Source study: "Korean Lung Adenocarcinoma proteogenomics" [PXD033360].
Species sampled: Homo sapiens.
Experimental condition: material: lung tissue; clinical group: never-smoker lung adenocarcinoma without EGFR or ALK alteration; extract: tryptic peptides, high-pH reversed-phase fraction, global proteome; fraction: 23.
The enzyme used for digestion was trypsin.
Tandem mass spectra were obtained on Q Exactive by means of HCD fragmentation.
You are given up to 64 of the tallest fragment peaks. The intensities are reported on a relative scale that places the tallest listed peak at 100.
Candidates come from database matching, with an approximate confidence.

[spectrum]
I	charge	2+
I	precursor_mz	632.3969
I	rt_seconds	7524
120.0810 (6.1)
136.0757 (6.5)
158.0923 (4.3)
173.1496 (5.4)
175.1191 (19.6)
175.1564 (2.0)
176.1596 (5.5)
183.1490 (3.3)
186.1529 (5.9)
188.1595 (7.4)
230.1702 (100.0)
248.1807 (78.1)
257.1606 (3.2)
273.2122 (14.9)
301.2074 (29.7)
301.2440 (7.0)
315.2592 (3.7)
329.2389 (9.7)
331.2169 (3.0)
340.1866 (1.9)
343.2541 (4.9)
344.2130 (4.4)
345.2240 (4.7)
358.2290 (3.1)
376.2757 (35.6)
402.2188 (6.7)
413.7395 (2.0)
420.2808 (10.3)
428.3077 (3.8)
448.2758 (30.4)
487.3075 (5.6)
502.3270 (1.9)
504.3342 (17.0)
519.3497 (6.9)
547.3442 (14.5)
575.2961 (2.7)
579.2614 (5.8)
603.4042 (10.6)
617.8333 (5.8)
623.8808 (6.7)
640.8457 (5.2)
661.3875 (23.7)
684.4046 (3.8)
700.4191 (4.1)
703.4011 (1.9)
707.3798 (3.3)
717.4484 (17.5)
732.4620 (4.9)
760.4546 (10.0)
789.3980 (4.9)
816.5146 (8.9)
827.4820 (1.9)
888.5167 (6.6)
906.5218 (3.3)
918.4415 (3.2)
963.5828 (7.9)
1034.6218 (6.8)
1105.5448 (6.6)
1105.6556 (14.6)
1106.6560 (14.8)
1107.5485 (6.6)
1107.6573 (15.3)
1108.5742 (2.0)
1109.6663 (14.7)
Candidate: (tmt)-AFVNVQK(tmt)
How sure: 0.99
Monoisotopic mass: 1262.7753 Da | Precursor error: +3.2 ppm | Intensity explained: 54% | Backbone bonds with an ion: 6 of 6 | Observed mass: 1262.779 Da
Explained peaks:
* 120.08 = imm(F)
* 230.17 = tag ion
* 273.21 = a1
* 301.21 = b1
* 376.28 = y1
* 420.28 = a2
* 448.28 = b2
* 487.31 = y2-NH3
* 504.33 = y2
* 519.35 = a3
* 547.34 = b3
* 603.40 = y3
* 623.88 = prec-NH3++
* 661.39 = b4
* 700.42 = y4-NH3
* 717.45 = y4
* 732.46 = a5
* 760.45 = b5
* 816.51 = y5
* 888.52 = b6
* 963.58 = y6